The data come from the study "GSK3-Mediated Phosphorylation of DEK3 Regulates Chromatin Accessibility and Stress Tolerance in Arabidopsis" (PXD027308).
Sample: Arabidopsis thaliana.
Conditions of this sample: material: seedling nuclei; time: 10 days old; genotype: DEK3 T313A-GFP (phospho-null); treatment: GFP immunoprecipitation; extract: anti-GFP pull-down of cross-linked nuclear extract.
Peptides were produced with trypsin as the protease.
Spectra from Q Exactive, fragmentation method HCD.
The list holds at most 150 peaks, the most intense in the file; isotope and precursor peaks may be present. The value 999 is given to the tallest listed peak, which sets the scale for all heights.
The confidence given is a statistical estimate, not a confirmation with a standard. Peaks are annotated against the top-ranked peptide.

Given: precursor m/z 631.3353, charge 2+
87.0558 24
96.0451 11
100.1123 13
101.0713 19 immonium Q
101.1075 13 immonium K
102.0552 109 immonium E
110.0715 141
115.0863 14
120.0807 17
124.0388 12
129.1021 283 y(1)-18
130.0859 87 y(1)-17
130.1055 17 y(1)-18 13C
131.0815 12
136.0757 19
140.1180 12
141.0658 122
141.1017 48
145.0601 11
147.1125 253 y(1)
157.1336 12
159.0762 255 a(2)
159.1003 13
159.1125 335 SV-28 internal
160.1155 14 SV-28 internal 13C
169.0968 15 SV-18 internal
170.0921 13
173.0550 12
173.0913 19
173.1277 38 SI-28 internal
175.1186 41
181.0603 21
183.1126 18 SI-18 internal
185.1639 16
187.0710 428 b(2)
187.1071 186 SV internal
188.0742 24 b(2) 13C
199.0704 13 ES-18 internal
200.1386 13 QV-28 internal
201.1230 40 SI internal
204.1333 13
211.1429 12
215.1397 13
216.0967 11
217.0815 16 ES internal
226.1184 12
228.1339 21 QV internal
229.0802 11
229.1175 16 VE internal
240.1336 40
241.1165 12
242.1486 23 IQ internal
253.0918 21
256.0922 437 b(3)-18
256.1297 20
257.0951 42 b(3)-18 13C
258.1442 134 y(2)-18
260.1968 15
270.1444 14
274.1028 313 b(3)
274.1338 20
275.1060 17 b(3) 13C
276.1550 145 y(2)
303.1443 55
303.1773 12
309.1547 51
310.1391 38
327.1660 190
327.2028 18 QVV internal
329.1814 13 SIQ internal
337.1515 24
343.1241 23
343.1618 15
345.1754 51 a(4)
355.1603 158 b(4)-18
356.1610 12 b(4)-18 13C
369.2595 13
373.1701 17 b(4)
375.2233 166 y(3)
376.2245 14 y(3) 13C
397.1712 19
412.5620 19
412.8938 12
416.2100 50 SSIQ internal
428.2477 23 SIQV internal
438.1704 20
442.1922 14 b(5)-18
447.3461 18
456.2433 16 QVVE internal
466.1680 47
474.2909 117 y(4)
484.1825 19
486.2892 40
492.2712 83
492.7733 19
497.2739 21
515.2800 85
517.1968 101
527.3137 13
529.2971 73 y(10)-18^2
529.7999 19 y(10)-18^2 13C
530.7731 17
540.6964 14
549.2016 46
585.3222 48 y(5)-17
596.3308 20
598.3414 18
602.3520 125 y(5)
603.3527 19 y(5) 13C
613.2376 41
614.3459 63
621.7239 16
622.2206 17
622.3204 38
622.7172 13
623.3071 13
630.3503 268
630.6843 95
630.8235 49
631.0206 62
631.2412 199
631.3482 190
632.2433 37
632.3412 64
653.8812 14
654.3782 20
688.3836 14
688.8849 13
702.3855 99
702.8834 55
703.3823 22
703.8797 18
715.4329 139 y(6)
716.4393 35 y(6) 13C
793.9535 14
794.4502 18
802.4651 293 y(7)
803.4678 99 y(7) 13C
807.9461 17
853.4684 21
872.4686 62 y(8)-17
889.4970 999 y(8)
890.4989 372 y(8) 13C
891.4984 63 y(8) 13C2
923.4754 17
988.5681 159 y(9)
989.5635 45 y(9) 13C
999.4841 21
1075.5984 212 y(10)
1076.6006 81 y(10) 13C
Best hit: GESVSSIQVVEK
Match probability: 0.99
Could also be: none
Formula: C53H92N14O21 | Intensity explained: 67% | Bonds covered: 10 of 11